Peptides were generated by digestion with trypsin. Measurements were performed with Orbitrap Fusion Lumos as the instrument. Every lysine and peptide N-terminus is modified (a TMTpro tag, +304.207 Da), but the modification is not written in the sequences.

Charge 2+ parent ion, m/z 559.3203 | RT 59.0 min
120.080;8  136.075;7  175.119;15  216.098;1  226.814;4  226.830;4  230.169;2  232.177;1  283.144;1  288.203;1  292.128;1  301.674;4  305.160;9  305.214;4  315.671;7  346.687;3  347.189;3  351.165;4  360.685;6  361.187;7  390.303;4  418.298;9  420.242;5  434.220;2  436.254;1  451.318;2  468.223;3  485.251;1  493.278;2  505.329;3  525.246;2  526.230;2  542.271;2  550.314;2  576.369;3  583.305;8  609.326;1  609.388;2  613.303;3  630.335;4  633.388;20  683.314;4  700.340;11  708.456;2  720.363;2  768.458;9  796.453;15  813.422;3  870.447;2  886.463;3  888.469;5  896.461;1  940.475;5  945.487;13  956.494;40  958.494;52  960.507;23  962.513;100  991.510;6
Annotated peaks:
mz,ion
633.39,b4
175.12,y1
796.45,b5
700.34,y6
768.46,a5
305.16,y2-NH3
418.30,b1
120.08,F immonium
136.08,Y immonium
390.30,a1
683.31,y6-NH3
305.21,cleaved tag
505.33,b2
576.37,b3
468.22,y3-NH3
613.30,y5
550.31,precursor-H2O^2+
542.27,y4
525.25,y4-NH3
485.25,y3
292.13,int(AGY)
216.10,int(SAG)
Plausible peptides: {"ISAGYFR": "99%"}
Modified residues: only the fixed ones
Molecular formula: C46[13C]7H81N11[15N]2O13
Explained intensity: 29%
Cleavages seen: 6 of 6
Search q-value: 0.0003
Measured neutral mass: 1116.626 Da
Order not fixed by the main ion series: none